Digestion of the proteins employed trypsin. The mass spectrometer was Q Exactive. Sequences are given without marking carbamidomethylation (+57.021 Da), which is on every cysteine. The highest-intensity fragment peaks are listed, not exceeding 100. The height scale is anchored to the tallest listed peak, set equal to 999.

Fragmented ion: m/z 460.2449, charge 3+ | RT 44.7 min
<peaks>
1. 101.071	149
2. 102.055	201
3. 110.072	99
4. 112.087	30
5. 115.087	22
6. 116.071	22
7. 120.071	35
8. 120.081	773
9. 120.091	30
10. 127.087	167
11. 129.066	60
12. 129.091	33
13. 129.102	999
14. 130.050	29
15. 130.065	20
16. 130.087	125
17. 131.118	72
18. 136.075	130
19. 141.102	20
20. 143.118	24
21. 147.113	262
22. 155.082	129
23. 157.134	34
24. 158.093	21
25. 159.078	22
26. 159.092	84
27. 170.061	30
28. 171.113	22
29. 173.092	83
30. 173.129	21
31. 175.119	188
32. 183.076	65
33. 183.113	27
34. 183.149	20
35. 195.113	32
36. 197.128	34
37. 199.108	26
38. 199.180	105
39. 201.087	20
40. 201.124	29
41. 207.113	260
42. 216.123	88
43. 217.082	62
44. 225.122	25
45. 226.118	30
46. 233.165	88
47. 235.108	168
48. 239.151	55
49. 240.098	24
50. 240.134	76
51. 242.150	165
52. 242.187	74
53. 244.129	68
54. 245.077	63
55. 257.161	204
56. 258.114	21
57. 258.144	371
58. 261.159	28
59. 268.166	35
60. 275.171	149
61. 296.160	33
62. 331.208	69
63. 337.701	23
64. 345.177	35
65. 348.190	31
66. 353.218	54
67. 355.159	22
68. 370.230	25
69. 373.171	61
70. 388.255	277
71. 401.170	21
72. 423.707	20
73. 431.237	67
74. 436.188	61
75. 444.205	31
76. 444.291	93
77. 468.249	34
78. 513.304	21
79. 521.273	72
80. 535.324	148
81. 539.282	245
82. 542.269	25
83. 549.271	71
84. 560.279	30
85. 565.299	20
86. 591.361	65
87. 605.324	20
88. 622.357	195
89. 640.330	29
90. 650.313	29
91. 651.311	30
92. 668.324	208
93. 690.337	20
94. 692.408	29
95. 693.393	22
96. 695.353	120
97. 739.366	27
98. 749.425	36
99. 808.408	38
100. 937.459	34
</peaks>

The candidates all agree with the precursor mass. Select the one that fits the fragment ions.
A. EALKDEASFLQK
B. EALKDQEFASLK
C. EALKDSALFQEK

Candidate A: EALKDEASFLQK. Totals of matched b and y ions: 9 for A, 4 for B and 3 for C.

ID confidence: 99%
Identified fragments: [(101.071, "imm(Q)"), (102.055, "a1"), (120.081, "imm(F)"), (129.102, "y1-H2O"), (130.087, "y1-NH3"), (147.113, "y1"), (173.092, "a2"), (183.076, "b2-H2O"), (201.087, "b2"), (257.161, "y2-H2O"), (258.144, "y2-NH3"), (268.166, "y4²⁺"), (275.171, "y2"), (296.160, "b3-H2O"), (348.190, "int(SFL)"), (355.159, "int(KDE-H2O)"), (373.171, "int(KDE)"), (388.255, "y3"), (535.324, "y4"), (539.282, "b5-H2O"), (605.324, "y5-NH3"), (622.357, "y5"), (668.324, "b6-H2O"), (693.393, "y6"), (739.366, "b7-H2O"), (937.459, "y8")]